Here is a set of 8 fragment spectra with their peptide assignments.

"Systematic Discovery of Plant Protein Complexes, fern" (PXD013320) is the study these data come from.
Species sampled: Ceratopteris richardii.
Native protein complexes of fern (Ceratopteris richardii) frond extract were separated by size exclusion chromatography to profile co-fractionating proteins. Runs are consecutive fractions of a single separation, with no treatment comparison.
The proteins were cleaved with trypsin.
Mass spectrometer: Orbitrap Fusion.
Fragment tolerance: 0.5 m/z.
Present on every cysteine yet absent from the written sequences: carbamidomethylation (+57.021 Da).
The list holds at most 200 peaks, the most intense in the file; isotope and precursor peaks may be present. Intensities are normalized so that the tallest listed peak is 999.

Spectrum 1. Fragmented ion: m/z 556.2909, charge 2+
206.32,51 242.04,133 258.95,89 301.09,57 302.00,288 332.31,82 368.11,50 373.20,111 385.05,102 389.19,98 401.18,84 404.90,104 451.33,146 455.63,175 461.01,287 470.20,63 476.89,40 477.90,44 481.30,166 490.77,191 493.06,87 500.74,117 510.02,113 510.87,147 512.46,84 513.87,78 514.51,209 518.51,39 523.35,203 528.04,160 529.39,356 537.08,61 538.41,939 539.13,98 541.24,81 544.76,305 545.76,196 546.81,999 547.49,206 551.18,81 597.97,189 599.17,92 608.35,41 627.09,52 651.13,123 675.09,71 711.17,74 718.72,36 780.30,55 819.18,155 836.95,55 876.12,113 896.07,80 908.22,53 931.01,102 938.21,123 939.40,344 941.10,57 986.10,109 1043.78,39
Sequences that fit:
- TAEVIHEAGGK [99%]
Modifications: none
Chemical formula: C47H78N14O17
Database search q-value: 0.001
Residues whose order the peaks leave open: T1-A2, A8-G9, G10-K11
Fragment assignments: 461.01 (y5); 597.97 (y6 +H); 711.17 (y7 +I); 939.40 (y9 +EV); 470.20 (y9(2+)); 302.00 (b3 +TAE); 401.18 (b4 +V); 651.13 (b6 +IH); 780.30 (b7 +E); 908.22 (b9 +AG); 373.20 (a4); 546.81 (p-H2O(2+)); 599.17 (y6 M+1)

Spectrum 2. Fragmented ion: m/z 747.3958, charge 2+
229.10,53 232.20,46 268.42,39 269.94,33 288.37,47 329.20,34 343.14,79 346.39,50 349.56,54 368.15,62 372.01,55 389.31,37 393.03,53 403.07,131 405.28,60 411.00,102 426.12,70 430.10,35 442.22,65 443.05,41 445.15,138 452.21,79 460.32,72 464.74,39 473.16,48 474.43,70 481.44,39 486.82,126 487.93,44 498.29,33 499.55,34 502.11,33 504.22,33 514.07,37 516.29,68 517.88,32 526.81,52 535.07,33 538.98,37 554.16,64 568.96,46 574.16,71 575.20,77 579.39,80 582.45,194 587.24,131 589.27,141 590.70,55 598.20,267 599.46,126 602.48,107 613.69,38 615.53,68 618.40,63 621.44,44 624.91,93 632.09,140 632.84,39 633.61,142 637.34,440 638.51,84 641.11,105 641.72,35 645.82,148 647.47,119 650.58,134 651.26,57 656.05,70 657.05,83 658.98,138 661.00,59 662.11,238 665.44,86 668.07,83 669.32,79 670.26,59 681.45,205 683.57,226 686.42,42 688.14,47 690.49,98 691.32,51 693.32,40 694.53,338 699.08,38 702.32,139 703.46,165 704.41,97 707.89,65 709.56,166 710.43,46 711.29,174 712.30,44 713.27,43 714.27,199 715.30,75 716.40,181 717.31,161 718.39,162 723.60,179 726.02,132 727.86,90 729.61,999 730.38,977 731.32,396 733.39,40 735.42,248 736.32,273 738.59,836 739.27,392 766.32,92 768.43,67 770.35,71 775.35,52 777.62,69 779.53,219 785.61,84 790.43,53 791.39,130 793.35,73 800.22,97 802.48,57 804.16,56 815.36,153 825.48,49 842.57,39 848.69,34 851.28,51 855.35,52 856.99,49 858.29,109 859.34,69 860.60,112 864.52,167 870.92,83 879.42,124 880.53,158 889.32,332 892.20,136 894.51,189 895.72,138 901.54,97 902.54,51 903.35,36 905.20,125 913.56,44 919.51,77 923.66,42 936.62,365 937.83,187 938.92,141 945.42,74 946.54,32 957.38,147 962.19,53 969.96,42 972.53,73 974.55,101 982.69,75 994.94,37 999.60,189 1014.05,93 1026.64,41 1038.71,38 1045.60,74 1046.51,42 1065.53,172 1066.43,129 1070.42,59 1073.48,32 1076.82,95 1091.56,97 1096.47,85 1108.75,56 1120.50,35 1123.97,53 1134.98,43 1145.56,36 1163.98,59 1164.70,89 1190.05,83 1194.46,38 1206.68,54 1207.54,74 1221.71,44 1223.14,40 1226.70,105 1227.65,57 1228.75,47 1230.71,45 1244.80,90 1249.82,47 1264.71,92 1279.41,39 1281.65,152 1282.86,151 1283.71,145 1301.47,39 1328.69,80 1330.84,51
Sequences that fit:
- LVSEEGYTVLDIR [99%]
Modifications: none
Chemical formula: C66H108N16O23
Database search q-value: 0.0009
Residues whose order the peaks leave open: L1-V2, S3-E4, G6-Y7, T8-V9, I12-R13
Fragment assignments: 403.07 (y3 +DIR); 516.29 (y4 +L); 716.40 (y6 +TV); 936.62 (y8 +GY); 1065.53 (y9 +E); 1281.65 (y11 +SE); 1091.56 (b10); 1206.68 (b11 +D); 1073.48 (b10-H2O); 879.42 (y7 or b8); 738.59 (p-H2O(2+)); 739.27 (p-NH3(2+)); 1066.43 (y9 M+1)

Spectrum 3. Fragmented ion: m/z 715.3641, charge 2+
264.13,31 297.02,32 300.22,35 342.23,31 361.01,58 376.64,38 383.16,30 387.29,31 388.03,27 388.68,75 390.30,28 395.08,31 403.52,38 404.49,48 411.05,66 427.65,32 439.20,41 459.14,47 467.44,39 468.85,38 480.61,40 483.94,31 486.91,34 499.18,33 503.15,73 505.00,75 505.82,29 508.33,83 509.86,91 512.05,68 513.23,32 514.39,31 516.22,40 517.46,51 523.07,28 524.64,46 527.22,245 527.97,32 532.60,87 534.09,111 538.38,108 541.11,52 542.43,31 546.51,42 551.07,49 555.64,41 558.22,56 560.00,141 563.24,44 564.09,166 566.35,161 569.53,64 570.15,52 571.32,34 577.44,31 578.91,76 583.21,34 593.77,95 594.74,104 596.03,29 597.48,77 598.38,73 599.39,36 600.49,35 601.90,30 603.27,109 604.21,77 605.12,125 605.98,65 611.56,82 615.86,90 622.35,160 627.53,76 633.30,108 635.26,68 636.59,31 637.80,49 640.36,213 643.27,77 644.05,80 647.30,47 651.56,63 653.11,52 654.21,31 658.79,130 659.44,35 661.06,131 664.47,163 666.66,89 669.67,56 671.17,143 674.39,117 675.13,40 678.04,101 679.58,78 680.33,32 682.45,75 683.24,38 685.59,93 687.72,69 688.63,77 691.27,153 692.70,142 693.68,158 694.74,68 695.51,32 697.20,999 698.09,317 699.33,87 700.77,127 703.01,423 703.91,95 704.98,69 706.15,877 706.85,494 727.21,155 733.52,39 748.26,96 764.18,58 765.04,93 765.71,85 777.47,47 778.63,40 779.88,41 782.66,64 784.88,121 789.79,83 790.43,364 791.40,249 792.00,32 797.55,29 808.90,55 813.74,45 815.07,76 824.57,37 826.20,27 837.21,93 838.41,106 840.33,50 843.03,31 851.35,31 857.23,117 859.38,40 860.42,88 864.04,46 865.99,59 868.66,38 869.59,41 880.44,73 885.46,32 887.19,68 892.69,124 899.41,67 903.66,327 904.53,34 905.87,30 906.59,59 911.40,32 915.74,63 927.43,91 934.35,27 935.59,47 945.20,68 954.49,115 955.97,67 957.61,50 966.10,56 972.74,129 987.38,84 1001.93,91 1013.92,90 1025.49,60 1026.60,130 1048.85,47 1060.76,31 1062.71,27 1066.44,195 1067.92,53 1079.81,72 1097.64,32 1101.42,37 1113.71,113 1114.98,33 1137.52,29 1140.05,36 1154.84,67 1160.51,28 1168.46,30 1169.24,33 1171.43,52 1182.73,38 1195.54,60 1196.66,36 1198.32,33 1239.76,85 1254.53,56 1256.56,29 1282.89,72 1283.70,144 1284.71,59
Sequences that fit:
- AYEYLGTEVSGIK [99%]
Modifications: none
Chemical formula: C65H100N14O22
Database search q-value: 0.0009
Residues whose order the peaks leave open: A1-E3, T7-E8, G11-I12
Fragment assignments: 733.52 (y7); 790.43 (y8 +G); 903.66 (y9 +L); 1066.44 (y10 +Y); 534.09 (y10(2+)); 527.22 (b4); 640.36 (b5 +L); 697.20 (b6 +G); 927.43 (b8 +TE); 1026.60 (b9 +V); 1113.71 (b10 +S); 1283.70 (b12 +GI); 622.35 (b5-H2O); 706.15 (p-H2O(2+)); 698.09 (b6 M+1); 904.53 (y9 M+1); 1284.71 (b12 M+1)

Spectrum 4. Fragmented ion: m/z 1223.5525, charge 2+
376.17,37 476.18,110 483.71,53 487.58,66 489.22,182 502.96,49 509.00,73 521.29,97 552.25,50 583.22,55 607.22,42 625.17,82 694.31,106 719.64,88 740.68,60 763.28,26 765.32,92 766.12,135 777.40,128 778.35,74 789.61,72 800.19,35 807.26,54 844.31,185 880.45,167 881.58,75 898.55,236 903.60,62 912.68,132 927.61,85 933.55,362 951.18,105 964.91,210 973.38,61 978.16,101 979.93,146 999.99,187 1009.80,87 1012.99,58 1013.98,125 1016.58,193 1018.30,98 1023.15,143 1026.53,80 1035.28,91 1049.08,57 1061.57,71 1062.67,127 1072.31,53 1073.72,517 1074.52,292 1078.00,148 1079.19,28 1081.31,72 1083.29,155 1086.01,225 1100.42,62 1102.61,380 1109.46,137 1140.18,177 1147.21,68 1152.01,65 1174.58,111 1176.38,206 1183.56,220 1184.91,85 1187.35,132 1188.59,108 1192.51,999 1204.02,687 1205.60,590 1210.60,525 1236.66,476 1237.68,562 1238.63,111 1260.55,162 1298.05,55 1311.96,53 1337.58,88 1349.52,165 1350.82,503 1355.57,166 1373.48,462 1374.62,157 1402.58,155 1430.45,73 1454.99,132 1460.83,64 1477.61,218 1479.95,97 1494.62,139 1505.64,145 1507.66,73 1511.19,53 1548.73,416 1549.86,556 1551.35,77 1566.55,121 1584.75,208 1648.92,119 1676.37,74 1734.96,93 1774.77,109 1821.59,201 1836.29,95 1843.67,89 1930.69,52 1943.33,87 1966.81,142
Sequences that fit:
- DCEGYSSVAQIYGPGCVVQGATK [99%]
Modifications: only the fixed ones
Chemical formula: C103H160N28O37S2
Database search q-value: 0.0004
Residues whose order the peaks leave open: D1-C2, E3-Y5, S7-V8, P14-G15, C16-V17, V18-Q19, G20-K23
Fragment assignments: 376.17 (y4); 1016.58 (y10); 1073.72 (y11 +G); 1236.66 (y12 +Y); 1349.52 (y13 +I); 1477.61 (y14 +Q); 1548.73 (y15 +A); 1734.96 (y17 +SV); 1086.01 (y21(2+)); 625.17 (b5); 898.55 (b8 +SSV); 1210.60 (b11 +AQI); 1373.48 (b12 +Y); 1430.45 (b13 +G); 1584.75 (b15 +PG); 1843.67 (b17 +CV); 1460.83 (y14-NH3); 607.22 (b5-H2O); 694.31 (b6-H2O); 880.45 (b8-H2O); 1192.51 (b11-H2O); 1355.57 (b12-H2O); 881.58 (b8-H2O M+1); 1074.52 (y11 M+1); 1374.62 (b12 M+1)

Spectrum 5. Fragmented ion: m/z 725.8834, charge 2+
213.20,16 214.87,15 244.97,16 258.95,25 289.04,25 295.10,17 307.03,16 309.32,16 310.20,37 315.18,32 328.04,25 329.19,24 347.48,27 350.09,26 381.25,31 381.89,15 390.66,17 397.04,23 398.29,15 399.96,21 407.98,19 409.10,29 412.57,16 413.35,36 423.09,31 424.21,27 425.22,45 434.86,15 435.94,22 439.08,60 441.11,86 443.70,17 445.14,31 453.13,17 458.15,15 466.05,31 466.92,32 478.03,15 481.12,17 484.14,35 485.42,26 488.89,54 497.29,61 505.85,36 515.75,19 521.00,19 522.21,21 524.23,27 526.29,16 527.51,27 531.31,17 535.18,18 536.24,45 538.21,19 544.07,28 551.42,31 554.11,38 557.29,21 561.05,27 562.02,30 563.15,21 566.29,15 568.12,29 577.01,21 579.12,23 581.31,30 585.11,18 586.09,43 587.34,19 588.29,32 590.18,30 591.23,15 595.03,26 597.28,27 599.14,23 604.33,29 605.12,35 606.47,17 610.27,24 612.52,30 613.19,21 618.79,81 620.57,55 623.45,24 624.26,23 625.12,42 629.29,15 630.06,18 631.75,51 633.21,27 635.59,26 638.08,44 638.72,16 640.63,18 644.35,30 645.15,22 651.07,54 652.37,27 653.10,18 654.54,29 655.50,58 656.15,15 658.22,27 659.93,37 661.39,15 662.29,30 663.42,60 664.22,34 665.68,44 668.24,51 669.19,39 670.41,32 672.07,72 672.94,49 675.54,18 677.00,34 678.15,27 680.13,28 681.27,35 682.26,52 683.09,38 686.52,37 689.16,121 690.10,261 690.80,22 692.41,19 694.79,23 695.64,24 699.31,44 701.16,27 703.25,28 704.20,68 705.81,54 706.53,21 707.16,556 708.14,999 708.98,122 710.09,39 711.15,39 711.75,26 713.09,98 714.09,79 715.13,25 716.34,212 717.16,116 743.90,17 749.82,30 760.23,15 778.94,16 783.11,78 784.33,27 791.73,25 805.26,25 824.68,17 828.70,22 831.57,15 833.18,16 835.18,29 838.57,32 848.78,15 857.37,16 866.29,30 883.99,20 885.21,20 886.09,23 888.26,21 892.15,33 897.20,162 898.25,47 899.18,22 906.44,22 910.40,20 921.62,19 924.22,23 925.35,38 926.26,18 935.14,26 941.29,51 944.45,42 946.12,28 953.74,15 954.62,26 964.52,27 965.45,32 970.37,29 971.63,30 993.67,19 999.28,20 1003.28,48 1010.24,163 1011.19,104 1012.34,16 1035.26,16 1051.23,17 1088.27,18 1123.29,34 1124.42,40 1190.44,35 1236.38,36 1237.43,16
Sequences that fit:
- LTLILNDYGWDK [99%]
Modifications: none
Chemical formula: C68H103N15O20
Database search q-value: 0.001
Residues whose order the peaks leave open: L1-T2, D7-G9, W10-K12
Fragment assignments: 783.11 (y6); 897.20 (y7 +N); 1010.24 (y8 +L); 618.79 (y10(2+) +LI); 328.04 (b3 +LTL); 441.11 (b4 +I); 1003.28 (b9); 423.09 (b4-H2O); 536.24 (b5-H2O); 898.25 (y7 M+1); 1011.19 (y8 M+1)

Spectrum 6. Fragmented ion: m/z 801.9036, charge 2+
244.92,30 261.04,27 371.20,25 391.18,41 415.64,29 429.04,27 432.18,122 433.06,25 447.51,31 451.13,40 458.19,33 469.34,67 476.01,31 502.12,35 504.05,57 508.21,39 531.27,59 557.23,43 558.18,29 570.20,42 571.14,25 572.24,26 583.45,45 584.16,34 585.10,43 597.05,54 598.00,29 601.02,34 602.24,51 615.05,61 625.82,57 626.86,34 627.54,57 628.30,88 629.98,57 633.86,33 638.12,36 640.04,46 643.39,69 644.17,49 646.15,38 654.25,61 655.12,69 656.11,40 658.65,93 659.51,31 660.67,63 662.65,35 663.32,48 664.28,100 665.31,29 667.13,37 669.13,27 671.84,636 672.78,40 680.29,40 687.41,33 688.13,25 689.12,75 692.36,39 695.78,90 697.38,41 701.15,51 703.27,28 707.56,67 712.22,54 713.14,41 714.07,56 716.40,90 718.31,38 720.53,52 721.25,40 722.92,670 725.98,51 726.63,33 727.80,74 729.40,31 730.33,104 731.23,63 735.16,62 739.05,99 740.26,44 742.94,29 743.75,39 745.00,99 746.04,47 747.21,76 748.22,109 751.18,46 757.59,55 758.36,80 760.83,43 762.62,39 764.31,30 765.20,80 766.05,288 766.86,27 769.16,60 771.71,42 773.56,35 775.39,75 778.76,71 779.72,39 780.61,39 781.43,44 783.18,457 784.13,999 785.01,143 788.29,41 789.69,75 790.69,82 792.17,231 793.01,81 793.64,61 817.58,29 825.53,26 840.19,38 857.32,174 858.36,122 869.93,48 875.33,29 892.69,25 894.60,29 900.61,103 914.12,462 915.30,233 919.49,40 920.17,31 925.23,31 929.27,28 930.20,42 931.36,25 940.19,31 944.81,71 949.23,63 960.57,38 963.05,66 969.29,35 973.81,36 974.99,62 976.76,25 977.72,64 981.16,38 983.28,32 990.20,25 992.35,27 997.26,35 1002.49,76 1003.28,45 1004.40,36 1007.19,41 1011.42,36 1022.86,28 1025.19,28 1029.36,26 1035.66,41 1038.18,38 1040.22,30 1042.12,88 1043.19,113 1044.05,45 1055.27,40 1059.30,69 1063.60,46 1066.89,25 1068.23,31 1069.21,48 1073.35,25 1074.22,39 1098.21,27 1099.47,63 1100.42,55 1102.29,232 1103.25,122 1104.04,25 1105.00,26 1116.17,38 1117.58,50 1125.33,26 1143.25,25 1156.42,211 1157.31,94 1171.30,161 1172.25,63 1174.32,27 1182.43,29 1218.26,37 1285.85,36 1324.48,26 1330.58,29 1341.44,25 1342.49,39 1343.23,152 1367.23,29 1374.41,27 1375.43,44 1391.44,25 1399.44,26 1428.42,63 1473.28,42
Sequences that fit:
- IFWGGQGPNDVGLSR [99%]
Modifications: none
Chemical formula: C72H107N21O21
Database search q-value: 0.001
Residues whose order the peaks leave open: I1-F2, G5-Q6, P8-N9, G12-L13, S14-R15
Fragment assignments: 432.18 (y4); 531.27 (y5 +V); 646.15 (y6 +D); 857.32 (y8 +PN); 914.12 (y9 +G); 1099.47 (y11 +GQ); 1156.42 (y12 +G); 1342.49 (y13 +W); 671.84 (y13(2+)); 261.04 (b2 +IF); 504.05 (b4 +WG); 689.12 (b6 +GQ); 1171.30 (b11); 1341.44 (b13 +GL); 628.30 (y6-H2O); 433.06 (y4 M+1); 858.36 (y8 M+1); 915.30 (y9 M+1); 1100.42 (y11 M+1); 1157.31 (y12 M+1); 1172.25 (b11 M+1)

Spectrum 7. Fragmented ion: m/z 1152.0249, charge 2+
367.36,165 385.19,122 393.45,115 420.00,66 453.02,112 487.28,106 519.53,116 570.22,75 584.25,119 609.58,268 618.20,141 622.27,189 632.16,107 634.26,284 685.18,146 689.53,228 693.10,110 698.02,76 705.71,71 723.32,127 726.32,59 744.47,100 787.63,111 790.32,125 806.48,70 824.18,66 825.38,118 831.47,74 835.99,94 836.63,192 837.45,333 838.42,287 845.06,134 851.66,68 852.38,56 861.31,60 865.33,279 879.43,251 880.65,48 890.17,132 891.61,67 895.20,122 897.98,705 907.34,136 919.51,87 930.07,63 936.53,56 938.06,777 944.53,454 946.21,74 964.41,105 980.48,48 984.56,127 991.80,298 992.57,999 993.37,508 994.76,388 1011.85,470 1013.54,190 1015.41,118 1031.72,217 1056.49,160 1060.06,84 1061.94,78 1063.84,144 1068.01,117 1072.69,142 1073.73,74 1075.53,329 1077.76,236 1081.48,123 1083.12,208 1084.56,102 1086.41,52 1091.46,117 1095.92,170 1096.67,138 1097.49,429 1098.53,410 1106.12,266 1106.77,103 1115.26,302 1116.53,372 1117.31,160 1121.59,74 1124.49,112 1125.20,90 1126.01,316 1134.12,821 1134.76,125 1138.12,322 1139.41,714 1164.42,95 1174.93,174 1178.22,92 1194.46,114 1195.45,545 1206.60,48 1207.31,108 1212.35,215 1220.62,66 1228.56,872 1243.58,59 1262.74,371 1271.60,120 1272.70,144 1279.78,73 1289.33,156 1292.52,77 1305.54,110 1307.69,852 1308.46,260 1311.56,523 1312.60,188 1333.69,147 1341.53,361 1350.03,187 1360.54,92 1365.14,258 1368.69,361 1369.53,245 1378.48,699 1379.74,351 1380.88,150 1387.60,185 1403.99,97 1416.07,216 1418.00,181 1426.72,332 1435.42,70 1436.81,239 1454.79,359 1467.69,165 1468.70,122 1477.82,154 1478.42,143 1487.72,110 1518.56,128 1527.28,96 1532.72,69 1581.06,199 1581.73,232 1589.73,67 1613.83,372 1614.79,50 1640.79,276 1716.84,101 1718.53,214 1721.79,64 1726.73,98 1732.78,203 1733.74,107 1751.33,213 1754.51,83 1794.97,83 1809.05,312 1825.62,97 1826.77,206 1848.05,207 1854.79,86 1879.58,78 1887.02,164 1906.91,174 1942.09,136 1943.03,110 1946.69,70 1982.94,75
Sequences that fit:
- TSDDMLYVASEVGVLNMDESK [99%]
Modifications: none
Chemical formula: C96H155N23O38S2
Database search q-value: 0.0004
Residues whose order the peaks leave open: T1-L6, V8-A9, N16-K21
Fragment assignments: 723.32 (y6); 992.57 (y9 +GVL); 1091.46 (y10 +V); 1220.62 (y11 +E); 1307.69 (y12 +S); 1477.82 (y14 +VA); 1640.79 (y15 +Y); 1311.56 (b12); 1368.69 (b13 +G); 1467.69 (b14 +V); 1982.94 (y18-NH3); 1312.60 (b12 M+1); 1369.53 (b13 M+1); 1468.70 (b14 M+1)

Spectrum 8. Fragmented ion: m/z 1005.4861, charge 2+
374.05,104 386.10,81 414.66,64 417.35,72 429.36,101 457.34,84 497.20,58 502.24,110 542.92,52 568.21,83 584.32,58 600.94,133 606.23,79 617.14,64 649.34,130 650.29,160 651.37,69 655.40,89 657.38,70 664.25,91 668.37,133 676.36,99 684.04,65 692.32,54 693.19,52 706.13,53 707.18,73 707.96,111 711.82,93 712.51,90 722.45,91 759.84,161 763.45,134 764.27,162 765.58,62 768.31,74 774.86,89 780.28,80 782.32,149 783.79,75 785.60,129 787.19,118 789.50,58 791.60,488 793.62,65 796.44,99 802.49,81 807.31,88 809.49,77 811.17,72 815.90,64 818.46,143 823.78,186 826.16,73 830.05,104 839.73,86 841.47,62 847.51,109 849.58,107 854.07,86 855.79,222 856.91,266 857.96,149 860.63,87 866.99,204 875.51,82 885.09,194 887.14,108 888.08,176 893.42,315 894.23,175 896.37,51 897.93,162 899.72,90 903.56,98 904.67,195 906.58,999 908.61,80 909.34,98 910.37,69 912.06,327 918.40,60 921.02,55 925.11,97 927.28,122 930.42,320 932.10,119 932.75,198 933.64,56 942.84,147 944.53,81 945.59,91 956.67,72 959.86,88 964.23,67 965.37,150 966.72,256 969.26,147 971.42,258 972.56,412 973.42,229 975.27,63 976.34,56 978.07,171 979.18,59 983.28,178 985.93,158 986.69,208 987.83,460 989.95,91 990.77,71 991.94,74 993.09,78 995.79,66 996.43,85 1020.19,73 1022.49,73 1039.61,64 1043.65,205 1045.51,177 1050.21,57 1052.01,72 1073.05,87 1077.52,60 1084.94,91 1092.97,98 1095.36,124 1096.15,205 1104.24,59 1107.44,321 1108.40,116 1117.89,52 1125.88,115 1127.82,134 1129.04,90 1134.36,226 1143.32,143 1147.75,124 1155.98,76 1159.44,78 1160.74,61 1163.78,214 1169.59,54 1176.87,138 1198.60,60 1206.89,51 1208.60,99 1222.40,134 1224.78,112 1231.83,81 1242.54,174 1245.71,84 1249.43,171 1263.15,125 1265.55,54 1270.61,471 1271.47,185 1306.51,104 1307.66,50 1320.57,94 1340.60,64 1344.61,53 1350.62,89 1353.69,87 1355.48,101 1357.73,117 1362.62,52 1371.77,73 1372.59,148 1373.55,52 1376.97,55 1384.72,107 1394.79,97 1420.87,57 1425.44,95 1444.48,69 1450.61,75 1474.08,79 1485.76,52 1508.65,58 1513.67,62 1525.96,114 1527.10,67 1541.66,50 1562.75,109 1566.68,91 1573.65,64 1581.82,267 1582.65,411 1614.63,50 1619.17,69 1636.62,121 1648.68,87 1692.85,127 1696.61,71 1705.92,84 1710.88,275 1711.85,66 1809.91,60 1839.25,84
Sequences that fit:
- WIEPLTYTLEDM[+15.9949]GAAQR [99%]
Modifications: oxidation on M12
Chemical formula: C89H136N22O29S
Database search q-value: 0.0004
Residues whose order the peaks leave open: W1-I2, P4-L5, T8-L9, G13-R17
Fragment assignments: 502.24 (y5); 649.34 (y6 +M[+15.9949]); 764.27 (y7 +D); 893.42 (y8 +E); 1107.44 (y10 +TL); 1270.61 (y11 +Y); 1371.77 (y12 +T); 1581.82 (y14 +PL); 791.60 (y14(2+)); 1710.88 (y15 +E); 429.36 (b3 +WIE); 903.56 (b7); 1508.65 (b12); 1353.69 (y12-H2O); 1692.85 (y15-H2O); 722.45 (b6-H2O); 712.51 (a6); 875.51 (a7); 996.43 (p-H2O(2+)); 894.23 (y8 M+1); 1108.40 (y10 M+1); 1271.47 (y11 M+1); 1711.85 (y15 M+1)